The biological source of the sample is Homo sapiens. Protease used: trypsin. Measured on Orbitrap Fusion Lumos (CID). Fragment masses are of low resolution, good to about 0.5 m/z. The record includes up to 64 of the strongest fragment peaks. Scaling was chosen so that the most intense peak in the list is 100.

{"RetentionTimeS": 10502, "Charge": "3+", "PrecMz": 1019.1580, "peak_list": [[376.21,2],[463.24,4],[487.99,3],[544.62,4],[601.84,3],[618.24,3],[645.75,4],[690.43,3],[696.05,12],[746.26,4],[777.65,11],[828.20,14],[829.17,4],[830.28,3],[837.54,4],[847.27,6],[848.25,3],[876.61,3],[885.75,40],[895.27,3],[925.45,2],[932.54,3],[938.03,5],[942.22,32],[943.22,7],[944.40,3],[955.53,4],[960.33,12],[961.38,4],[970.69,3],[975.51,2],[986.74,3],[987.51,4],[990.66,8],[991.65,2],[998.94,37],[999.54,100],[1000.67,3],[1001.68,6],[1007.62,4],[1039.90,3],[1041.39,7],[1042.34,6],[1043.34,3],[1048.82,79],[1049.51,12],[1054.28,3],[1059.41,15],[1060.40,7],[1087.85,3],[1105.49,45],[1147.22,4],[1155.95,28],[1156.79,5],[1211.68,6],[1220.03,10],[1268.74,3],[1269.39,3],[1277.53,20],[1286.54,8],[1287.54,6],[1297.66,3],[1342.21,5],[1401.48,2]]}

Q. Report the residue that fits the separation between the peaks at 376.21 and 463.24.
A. It works out to 87.03, which fits serine (S) (residue mass 87.03).

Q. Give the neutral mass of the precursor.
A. Mass (neutral) 3054.452 Da, computed as (m/z − 1.00728) × 3.

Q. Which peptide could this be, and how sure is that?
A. DEEEDQTLVNLDTYTSDLHFQVSK(+229.16), probability 99%

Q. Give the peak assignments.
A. [(376.21, "y1"), (463.24, "y2"), (690.43, "y4"), (837.54, "y5"), (696.05, "y10++"), (777.65, "y11++"), (828.20, "y12++"), (885.75, "y13++"), (942.22, "y14++"), (998.94, "y15++"), (1048.82, "y16++"), (1105.49, "y17++"), (1155.95, "y18++"), (1220.03, "y19++"), (1277.53, "y20++"), (618.24, "b5"), (746.26, "b6"), (847.27, "b7"), (960.33, "b8"), (1059.41, "b9"), (1286.54, "b11"), (1401.48, "b12"), (848.25, "b7 iso1"), (961.38, "b8 iso1"), (1060.40, "b9 iso1"), (1287.54, "b11 iso1")]

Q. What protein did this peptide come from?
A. Heterogeneous nuclear ribonucleoprotein U-like protein 2 (HNRNPUL2, Q1KMD3), residues 238 to 261.

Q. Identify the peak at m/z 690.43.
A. The peak at m/z 690.43 comes from y4, that is, the last 4 residues (QVSK), charge 1+.

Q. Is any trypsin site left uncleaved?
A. None were missed.